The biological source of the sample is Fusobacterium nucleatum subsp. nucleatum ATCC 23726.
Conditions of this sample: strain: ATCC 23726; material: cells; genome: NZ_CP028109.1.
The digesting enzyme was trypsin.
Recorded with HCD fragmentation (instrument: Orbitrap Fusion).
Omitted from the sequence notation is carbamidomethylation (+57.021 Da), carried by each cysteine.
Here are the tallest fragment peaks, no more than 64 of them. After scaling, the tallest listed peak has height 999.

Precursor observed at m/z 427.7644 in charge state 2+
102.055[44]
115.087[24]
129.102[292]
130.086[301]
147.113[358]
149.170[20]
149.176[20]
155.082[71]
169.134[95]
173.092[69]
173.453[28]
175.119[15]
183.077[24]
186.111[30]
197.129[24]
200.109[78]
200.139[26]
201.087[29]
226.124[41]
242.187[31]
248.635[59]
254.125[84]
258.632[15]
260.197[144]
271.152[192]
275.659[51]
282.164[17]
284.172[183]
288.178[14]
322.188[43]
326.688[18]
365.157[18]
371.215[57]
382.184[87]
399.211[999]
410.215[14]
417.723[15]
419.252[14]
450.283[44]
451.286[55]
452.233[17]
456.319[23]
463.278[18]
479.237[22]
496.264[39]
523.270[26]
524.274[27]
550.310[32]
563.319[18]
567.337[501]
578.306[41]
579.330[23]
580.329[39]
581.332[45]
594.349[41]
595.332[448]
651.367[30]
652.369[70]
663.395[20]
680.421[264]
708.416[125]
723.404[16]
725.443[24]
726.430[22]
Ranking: {"NRQPVLK": "98%"}
Modified residues: none
Mass error: +1.0 ppm
Backbone bonds with an ion: 5 of 6
Source protein: Small ribosomal subunit protein uS4 (rpsD, Q8RE43)
Location: 4-10
Organism: Fusobacterium nucleatum
Measured neutral mass: 853.514 Da
Order not shown by the fragments: N1-R2
Fragment annotation:
102.055[44] <unknown>
115.087[24] <unknown>
129.102[292] <y1-H2O+>
130.086[301] <y1-NH3+>
147.113[358] <y1+>
149.170[20] <unknown>
149.176[20] <unknown>
155.082[71] <unknown>
169.134[95] <PV-CO internal>
173.092[69] <unknown>
173.453[28] <unknown>
175.119[15] <unknown>
183.077[24] <unknown>
186.111[30] <unknown>
197.129[24] <PV internal>
200.109[78] <unknown>
200.139[26] <unknown>
201.087[29] <unknown>
226.124[41] <unknown>
242.187[31] <y2-H2O+>
248.635[59] <b4++>
254.125[84] <b2-NH3+>
258.632[15] <unknown>
260.197[144] <y2+>
271.152[192] <b2+>
275.659[51] <unknown>
282.164[17] <unknown>
284.172[183] <unknown>
288.178[14] <unknown>
322.188[43] <unknown>
326.688[18] <unknown>
365.157[18] <unknown>
371.215[57] <a3+>
382.184[87] <b3-NH3+>
399.211[999] <b3+>
410.215[14] <unknown>
417.723[15] <unknown>
419.252[14] <prec-NH3++>
450.283[44] <unknown>
451.286[55] <unknown>
452.233[17] <unknown>
456.319[23] <y4+>
463.278[18] <unknown>
479.237[22] <b4-NH3+>
496.264[39] <b4+>
523.270[26] <unknown>
524.274[27] <unknown>
550.310[32] <unknown>
563.319[18] <unknown>
567.337[501] <a5+>
578.306[41] <b5-NH3+>
579.330[23] <unknown>
580.329[39] <unknown>
581.332[45] <unknown>
594.349[41] <unknown>
595.332[448] <b5+>
651.367[30] <unknown>
652.369[70] <unknown>
663.395[20] <unknown>
680.421[264] <a6+>
708.416[125] <b6+>
723.404[16] <unknown>
725.443[24] <unknown>
726.430[22] <unknown>